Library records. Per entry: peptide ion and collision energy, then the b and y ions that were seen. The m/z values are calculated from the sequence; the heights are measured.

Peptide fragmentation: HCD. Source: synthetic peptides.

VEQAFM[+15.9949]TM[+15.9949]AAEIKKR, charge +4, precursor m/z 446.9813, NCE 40
175.119 100 y1
216.158 4 y3^2
229.118 44 b2
272.700 29 y4^2
303.214 54 y2
337.221 6 y5^2
357.177 32 b3
372.740 25 y6^2
408.259 34 y7^2
428.214 26 b4
431.309 80 y3
481.776 18 y8^2
532.300 18 y9^2
544.393 71 y4
575.282 9 b5
605.818 4 y10^2
673.436 76 y5
744.473 73 y6
815.510 86 y7
962.545 6 y8
1063.593 3 y9

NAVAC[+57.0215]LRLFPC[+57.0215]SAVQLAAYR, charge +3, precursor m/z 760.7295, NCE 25
175.119 5 y1
186.087 33 b2
285.156 43 b3
338.182 4 y2
356.193 4 b4
409.219 6 y3
449.750 6 b8^2
480.257 11 y4
593.341 17 y5
618.314 39 y11^2
691.848 7 y12^2
721.399 28 y6
730.860 5 b13^2
780.395 5 b14^2
820.468 17 y7
826.440 7 y14^2
844.424 5 b15^2
882.983 8 y15^2
891.505 6 y8
898.493 9 b8
962.998 21 y16^2
978.537 10 y9
998.516 100 y17^2
1045.561 28 b9
1048.051 46 y18^2
1235.620 19 y11

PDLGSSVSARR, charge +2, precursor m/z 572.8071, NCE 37
175.119 43 y1
213.087 49 b2
326.171 7 b3
383.193 2 b4
410.225 6 y8^2
466.767 100 y9^2
489.289 5 y4
524.281 10 y10^2
588.358 4 y5
675.390 5 y6
762.422 4 y7
819.443 14 y8
932.527 8 y9
970.495 6 b10
1047.554 6 y10